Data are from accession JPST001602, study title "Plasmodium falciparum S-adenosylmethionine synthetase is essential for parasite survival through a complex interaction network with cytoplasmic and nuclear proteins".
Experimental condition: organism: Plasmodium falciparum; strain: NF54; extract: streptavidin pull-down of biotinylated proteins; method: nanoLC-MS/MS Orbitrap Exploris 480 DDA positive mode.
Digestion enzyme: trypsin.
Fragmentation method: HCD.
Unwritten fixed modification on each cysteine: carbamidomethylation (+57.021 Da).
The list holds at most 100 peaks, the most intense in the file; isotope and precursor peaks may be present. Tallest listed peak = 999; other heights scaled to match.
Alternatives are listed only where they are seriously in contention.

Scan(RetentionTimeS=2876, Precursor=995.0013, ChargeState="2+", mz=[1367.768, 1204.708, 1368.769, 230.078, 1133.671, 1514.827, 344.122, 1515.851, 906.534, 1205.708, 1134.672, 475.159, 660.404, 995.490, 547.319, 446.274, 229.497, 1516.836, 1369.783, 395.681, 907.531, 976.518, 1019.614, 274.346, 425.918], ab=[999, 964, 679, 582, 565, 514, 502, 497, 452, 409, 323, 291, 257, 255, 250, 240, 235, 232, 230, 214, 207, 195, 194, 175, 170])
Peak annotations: y4 446.274; y5 547.319; y6 660.404; y8 906.534; y9 1019.614; y10 1133.671; y11 1204.708; y12 1367.768; y13 1514.827; b2 230.078; b3 344.122; b4 475.159; y8 M+1 907.531; y10 M+1 1134.672; y11 M+1 1205.708; y12 M+1 1368.769; y12 M+2 1369.783
Assignment: NDNMFYANLFVLTALSR - very strong, 99%
Modified residues: none
Precursor error: +2.7 ppm
Share of listed intensity explained: 80%
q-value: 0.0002
Stretches of unproven order: N1-D2, F10-V11, A14-R17